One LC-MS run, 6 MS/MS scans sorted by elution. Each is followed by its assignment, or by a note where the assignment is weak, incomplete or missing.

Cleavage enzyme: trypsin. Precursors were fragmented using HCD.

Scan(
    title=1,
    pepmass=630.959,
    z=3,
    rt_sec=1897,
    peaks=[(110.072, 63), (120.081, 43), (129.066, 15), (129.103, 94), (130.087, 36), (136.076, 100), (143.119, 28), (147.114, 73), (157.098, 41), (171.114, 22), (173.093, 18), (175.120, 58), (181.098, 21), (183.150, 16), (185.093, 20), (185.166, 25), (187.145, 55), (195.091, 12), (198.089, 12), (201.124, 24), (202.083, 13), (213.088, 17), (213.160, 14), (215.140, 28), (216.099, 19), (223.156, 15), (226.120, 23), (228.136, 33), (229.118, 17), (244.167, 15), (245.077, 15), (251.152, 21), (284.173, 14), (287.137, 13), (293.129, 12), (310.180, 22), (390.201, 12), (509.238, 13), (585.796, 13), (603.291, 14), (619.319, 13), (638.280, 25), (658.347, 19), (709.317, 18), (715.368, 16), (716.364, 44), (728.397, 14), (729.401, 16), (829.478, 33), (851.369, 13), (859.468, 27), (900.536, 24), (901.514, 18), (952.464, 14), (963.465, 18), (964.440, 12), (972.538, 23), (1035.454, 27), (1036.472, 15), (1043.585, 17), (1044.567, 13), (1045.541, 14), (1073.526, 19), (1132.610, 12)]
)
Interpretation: HLEEEATEDDGEIIYK
Certainty: 90%
Molecular formula: C81H123N19O33
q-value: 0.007
Peak identities:
m/z 147.114: y1
m/z 310.180: y2
m/z 952.464: y8
m/z 251.152: b2
m/z 509.238: b4
m/z 638.280: b5
m/z 709.317: b6
m/z 129.103: y1-H2O
m/z 130.087: y1-NH3
m/z 223.156: a2
m/z 110.072: H immonium
m/z 136.076: Y immonium

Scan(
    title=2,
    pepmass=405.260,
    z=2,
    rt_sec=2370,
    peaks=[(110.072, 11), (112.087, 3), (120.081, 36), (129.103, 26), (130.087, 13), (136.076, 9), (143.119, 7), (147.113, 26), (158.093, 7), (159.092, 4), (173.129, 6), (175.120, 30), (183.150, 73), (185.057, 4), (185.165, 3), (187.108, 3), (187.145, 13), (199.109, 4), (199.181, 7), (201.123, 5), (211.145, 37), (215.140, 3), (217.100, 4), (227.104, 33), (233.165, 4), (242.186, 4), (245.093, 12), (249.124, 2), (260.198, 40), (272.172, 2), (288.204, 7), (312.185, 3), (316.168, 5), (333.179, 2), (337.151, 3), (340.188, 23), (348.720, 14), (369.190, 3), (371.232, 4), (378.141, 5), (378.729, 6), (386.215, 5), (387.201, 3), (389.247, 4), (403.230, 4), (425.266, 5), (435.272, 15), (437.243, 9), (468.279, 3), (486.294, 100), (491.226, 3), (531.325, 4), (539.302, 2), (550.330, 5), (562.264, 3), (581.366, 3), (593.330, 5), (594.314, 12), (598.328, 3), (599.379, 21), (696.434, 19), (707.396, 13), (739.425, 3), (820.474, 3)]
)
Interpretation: LPIPEIK
Certainty: 30%
Other possibilities: IPLPELK - 30%; LPLPEIK - 30%
Leucine and isoleucine cannot be told apart here.
Peak identities, taking the likeliest candidate:
m/z 147.113: y1
m/z 260.198: y2
m/z 486.294: y4
m/z 599.379: y5
m/z 696.434: y6
m/z 348.720: y6 2+
m/z 211.145: b2
m/z 550.330: b5
m/z 129.103: y1-H2O
m/z 130.087: y1-NH3
m/z 242.186: y2-H2O
m/z 371.232: y3-H2O
m/z 468.279: y4-H2O
m/z 581.366: y5-H2O
m/z 183.150: a2
m/z 199.109: int(PE-CO)
m/z 227.104: int(PE)
m/z 340.188: int(IPE)
m/z 437.243: int(PIPE)

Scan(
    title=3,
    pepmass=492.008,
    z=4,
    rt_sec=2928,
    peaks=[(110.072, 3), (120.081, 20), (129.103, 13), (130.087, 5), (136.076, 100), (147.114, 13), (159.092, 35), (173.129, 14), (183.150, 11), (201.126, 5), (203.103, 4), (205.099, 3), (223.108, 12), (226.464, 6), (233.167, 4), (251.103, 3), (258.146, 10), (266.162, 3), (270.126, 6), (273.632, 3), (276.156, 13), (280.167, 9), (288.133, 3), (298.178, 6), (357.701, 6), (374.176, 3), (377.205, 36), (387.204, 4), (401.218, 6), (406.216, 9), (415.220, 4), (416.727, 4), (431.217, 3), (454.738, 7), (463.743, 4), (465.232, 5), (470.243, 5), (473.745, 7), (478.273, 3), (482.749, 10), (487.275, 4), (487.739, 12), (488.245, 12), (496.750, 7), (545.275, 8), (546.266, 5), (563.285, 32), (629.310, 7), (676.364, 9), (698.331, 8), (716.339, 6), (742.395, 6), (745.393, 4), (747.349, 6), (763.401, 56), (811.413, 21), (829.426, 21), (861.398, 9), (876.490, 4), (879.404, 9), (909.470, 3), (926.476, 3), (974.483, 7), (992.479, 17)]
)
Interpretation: KHSEFISYPISLWTEK
Certainty: 99%
Molecular formula: C93H137N21O26
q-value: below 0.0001
Peak identities:
m/z 147.114: y1
m/z 276.156: y2
m/z 377.205: y3
m/z 563.285: y4
m/z 676.364: y5
m/z 763.401: y6
m/z 876.490: y7
m/z 487.275: y8 2+
m/z 266.162: b2
m/z 629.310: b5
m/z 742.395: b6
m/z 829.426: b7
m/z 415.220: b7 2+
m/z 992.479: b8
m/z 496.750: b8 2+
m/z 545.275: b9 2+
m/z 129.103: y1-H2O
m/z 130.087: y1-NH3
m/z 258.146: y2-H2O
m/z 546.266: y4-NH3
m/z 273.632: y4-NH3 2+
m/z 745.393: y6-H2O
m/z 478.273: y8-H2O 2+
m/z 811.413: b7-H2O
m/z 406.216: b7-H2O 2+
m/z 974.483: b8-H2O
m/z 487.739: b8-H2O 2+
m/z 173.129: int(IS-CO)
m/z 201.126: int(IS)
m/z 223.108: int(SY-CO)
m/z 251.103: int(SY)
m/z 270.126: int(WT-H2O)
m/z 280.167: int(PIS-H2O)
m/z 288.133: int(WT)
m/z 298.178: int(PIS)
m/z 387.204: int(SLW)
m/z 401.218: int(LWT)
m/z 110.072: H immonium
m/z 120.081: F immonium
m/z 136.076: Y immonium
m/z 159.092: W immonium
m/z 488.245: b8-H2O 2+ isotope

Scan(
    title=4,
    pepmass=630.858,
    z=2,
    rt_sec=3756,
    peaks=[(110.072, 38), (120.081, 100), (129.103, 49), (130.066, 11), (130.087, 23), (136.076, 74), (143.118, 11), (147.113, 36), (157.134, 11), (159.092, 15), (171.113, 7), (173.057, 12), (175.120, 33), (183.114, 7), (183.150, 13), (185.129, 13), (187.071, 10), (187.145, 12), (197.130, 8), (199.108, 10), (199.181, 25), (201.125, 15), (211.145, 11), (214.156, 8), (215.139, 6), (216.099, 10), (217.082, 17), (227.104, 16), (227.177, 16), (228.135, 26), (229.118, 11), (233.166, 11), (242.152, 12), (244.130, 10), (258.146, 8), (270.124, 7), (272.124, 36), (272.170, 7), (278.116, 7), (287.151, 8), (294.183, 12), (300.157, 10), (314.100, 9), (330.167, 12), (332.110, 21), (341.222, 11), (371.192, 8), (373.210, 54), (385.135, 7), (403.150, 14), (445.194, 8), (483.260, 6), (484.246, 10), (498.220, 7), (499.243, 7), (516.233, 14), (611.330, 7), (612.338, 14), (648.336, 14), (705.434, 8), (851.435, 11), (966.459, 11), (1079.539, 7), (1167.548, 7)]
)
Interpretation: QWLQALQVFK
Certainty: 90%
Molecular formula: C61H93N15O14
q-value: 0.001
Peak identities:
m/z 147.113: y1
m/z 294.183: y2
m/z 705.434: y6
m/z 129.103: y1-H2O
m/z 130.087: y1-NH3
m/z 851.435: b7-NH3
m/z 287.151: a2
m/z 120.081: F immonium
m/z 159.092: W immonium

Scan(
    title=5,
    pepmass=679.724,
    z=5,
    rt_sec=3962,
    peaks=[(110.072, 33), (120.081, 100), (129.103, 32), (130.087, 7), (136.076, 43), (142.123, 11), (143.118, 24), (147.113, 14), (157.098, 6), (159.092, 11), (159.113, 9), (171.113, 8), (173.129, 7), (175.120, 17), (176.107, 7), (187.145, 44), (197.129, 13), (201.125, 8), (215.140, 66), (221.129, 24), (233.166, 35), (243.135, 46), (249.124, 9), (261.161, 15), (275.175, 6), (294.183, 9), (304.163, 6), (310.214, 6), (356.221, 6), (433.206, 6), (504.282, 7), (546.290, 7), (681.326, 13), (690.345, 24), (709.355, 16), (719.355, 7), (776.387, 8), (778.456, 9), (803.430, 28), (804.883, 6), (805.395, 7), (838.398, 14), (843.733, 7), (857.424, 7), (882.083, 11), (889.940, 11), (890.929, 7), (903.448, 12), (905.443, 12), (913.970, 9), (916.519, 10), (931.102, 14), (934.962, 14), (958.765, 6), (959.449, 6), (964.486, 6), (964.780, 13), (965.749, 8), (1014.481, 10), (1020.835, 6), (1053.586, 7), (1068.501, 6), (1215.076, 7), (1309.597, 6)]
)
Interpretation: LELFTFDSDEGRDTFWHSSAHILGESLER
Certainty: 99%
Molecular formula: C151H220N40O50
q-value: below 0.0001
Peak identities:
m/z 175.120: y1
m/z 304.163: y2
m/z 504.282: y4
m/z 690.345: y6
m/z 803.430: y7
m/z 916.519: y8
m/z 1053.586: y9
m/z 776.387: y20 3+
m/z 843.733: y22 3+
m/z 882.083: y23 3+
m/z 931.102: y24 3+
m/z 964.780: y25 3+
m/z 243.135: b2
m/z 356.221: b3
m/z 1068.501: b9
m/z 709.355: y13-H2O 2+
m/z 804.883: b14-H2O 2+
m/z 215.140: a2
m/z 143.118: int(LG-CO)
m/z 171.113: int(LG)
m/z 173.129: int(SL-CO)
m/z 201.125: int(SL)
m/z 221.129: int(FT-CO)
m/z 233.166: int(LF-CO)
m/z 249.124: int(FT)
m/z 261.161: int(LF)
m/z 110.072: H immonium
m/z 120.081: F immonium
m/z 159.092: W immonium

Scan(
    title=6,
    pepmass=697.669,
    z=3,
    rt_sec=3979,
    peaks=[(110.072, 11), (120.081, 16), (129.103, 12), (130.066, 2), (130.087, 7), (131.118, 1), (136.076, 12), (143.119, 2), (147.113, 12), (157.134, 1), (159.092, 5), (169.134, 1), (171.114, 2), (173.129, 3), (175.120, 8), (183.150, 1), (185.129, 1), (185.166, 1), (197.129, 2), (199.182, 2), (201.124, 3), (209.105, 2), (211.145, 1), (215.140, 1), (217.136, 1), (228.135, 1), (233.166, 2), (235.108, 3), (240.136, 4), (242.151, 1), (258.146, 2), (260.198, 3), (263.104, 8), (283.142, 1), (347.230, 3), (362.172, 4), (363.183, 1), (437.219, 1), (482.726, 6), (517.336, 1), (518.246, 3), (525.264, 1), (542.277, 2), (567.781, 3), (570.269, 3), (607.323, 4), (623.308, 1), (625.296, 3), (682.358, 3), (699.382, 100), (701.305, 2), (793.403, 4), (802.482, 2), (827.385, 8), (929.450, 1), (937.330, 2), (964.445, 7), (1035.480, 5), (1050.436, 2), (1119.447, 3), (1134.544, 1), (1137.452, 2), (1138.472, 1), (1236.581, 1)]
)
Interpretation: GSLLYSAYGSNGQWGLFDR
Certainty: 90%
Molecular formula: C95H135N25O29
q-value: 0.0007
Peak identities:
m/z 175.120: y1
m/z 437.219: y3
m/z 607.323: y5
m/z 793.403: y6
m/z 1236.581: y11
m/z 258.146: b3
m/z 240.136: b3-H2O
m/z 120.081: F immonium
m/z 136.076: Y immonium
m/z 159.092: W immonium